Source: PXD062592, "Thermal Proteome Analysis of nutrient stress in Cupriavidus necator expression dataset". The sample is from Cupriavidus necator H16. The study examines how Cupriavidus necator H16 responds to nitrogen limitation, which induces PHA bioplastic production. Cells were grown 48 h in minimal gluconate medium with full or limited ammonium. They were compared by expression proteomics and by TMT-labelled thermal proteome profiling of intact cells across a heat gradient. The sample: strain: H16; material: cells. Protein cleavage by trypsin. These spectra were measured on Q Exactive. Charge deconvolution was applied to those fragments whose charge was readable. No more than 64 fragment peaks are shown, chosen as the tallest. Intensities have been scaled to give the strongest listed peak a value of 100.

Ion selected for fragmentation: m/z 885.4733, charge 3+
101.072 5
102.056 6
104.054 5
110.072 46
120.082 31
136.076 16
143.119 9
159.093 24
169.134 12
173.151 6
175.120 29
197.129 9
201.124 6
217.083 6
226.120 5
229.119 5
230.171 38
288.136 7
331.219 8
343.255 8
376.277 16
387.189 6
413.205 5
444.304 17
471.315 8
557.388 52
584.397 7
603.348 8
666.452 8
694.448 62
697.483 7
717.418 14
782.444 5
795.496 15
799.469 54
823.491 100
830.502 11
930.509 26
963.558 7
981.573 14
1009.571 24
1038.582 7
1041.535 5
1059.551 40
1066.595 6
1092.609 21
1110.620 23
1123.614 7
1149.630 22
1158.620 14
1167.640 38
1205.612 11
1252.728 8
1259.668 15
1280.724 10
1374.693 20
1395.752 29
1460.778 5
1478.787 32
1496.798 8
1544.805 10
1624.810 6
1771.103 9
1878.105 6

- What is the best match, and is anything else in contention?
  1. (+229.16)-TLLHEWTGLDTVEMPVSEIVR (0.99)

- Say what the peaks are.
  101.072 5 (n/a)
102.056 6 (imm E)
104.054 5 (imm M)
110.072 46 (imm H)
120.082 31 (n/a)
136.076 16 (n/a)
143.119 9 (n/a)
159.093 24 (imm W)
169.134 12 (internal PV-CO)
173.151 6 (n/a)
175.120 29 (y_1)
197.129 9 (internal PV)
201.124 6 (internal TV)
217.083 6 (internal DT)
226.120 5 (n/a)
229.119 5 (internal LD)
230.171 38 (tag ion)
288.136 7 (internal WT)
331.219 8 (b_1)
343.255 8 (n/a)
376.277 16 (n/a)
387.189 6 (internal TGLD)
413.205 5 (internal PVSE)
444.304 17 (b_2)
471.315 8 (n/a)
557.388 52 (b_3)
584.397 7 (n/a)
603.348 8 (y_5)
666.452 8 (a_4)
694.448 62 (b_4)
697.483 7 (n/a)
717.418 14 (n/a)
782.444 5 (y_7-NH3)
795.496 15 (a_5)
799.469 54 (y_7)
823.491 100 (b_5)
830.502 11 (n/a)
930.509 26 (y_8)
963.558 7 (n/a)
981.573 14 (a_6)
1009.571 24 (b_6)
1038.582 7 (n/a)
1041.535 5 (y_9-H2O)
1059.551 40 (y_9)
1066.595 6 (n/a)
1092.609 21 (b_7-H2O)
1110.620 23 (b_7)
1123.614 7 (n/a)
1149.630 22 (b_8-H2O)
1158.620 14 (y_10)
1167.640 38 (b_8)
1205.612 11 (n/a)
1252.728 8 (a_9)
1259.668 15 (y_11)
1280.724 10 (b_9)
1374.693 20 (y_12)
1395.752 29 (b_10)
1460.778 5 (n/a)
1478.787 32 (b_11-H2O)
1496.798 8 (b_11)
1544.805 10 (y_14)
1624.810 6 (n/a)
1771.103 9 (n/a)
1878.105 6 (n/a)